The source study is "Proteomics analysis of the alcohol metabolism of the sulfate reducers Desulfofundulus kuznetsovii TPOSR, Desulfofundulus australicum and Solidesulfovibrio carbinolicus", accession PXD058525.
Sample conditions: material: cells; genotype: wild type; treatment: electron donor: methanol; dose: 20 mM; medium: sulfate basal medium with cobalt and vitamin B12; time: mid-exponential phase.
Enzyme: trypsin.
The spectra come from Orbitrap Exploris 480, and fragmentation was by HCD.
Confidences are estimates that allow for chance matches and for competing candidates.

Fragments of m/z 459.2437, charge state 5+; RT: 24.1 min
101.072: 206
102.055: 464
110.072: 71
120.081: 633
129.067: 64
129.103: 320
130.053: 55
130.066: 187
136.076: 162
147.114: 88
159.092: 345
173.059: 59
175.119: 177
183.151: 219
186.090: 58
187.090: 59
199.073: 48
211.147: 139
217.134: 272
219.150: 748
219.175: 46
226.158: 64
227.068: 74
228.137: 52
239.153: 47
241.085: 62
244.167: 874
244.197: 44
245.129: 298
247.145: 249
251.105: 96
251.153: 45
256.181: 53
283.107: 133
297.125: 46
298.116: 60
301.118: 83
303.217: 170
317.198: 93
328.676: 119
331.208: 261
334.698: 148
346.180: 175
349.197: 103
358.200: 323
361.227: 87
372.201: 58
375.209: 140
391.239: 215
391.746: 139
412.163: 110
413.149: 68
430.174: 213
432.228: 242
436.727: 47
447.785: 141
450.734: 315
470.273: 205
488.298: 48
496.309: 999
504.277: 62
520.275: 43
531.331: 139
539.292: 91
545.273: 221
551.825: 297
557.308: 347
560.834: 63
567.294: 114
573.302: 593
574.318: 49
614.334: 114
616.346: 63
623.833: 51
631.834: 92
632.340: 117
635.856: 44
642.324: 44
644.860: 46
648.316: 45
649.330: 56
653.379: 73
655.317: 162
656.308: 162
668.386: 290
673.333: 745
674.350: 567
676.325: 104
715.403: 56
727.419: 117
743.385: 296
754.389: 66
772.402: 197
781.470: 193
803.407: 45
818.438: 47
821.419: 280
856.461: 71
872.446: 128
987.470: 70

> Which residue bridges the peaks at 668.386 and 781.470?
The observed gap, 113.084, agrees with the residue mass of leucine or isoleucine (L/I), 113.084.

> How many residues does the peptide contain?
Length: 19 residues.

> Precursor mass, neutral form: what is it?
2291.182 Da, obtained as 5 × (m/z − 1.00728).

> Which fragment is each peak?
y8++ (496.31) | b2-NH3++ (120.08) | imm E (102.06) | b5 (557.31) | imm W (159.09) | y9-H2O++ (551.83) | b6 (743.39) | y5 (668.39) | y8+++ (331.21) | y6++ (391.24) | imm Q (101.07) | b4 (470.27) | y6 (781.47) | y1 (175.12) | y2 (303.22) | y5++ (334.70) | y7++ (447.79) | y4 (531.33) | b7 (872.45) | b5-H2O (539.29) | internal DGQ (301.12) | y11++ (653.38) | imm H (110.07) | b8 (987.47) | y10-NH3++ (616.35) | y9++ (560.83) | b6++ (372.20) | b2 (256.18) | b2-NH3 (239.15) | b7++ (436.73) | y11-NH3++ (644.86)

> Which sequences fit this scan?
  VRVDSWEDGQEPILHVEKR | confident, 99%
Probably co-isolated: FVQWDPK/2 at m/z 460.24, with y1 (147.11) | y2 (244.17) | b2 (247.15) | b3 (375.21) | y4 (545.27) | y5 (673.33) | y6 (772.40)